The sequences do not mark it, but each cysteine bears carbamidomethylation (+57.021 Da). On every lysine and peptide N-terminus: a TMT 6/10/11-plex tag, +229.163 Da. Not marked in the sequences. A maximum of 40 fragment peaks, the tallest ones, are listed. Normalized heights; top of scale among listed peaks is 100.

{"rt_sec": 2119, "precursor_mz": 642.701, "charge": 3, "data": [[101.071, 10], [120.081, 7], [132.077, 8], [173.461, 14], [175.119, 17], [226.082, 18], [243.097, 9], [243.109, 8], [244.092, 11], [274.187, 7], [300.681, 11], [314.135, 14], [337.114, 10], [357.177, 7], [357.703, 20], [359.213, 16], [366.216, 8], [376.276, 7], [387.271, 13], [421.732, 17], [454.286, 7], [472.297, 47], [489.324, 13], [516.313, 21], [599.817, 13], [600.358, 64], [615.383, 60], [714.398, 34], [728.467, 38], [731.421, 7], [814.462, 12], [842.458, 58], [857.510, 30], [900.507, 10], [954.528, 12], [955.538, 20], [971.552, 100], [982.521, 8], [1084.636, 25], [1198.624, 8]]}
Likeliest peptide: ELQNQLNEIVELVR
Probability: 99%
Next best: none in contention
PTMs: only the fixed ones | Elemental formula: C81[13C]4H145N22[15N]O27 | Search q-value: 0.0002
Annotated peaks: 101.07 [imm(Q)] | 175.12 [y(1)] | 226.08 [internal NE-H2O] | 243.11 [internal QN] | 244.09 [internal NE] | 274.19 [y(2)] | 357.18 [internal LNE] | 359.21 [b(1)] | 387.27 [y(3)] | 454.29 [b(2)-H2O] | 472.30 [b(2)] | 516.31 [y(4)] | 600.36 [b(3)] | 615.38 [y(5)] | 714.40 [b(4)] | 728.47 [y(6)] | 814.46 [a(5)] | 842.46 [b(5)] | 857.51 [y(7)] | 954.53 [y(8)-NH3] | 955.54 [b(6)] | 971.55 [y(8)] | 1084.64 [y(9)] | 1198.62 [b(8)]

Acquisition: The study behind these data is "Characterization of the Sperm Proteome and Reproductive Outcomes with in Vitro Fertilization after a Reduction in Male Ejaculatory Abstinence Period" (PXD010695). Species of origin: Homo sapiens. Conditions of this sample: material: sperm from semen; clinical group: normal. Digest: trypsin. MS2 spectra: HCD, acquired on Orbitrap Fusion.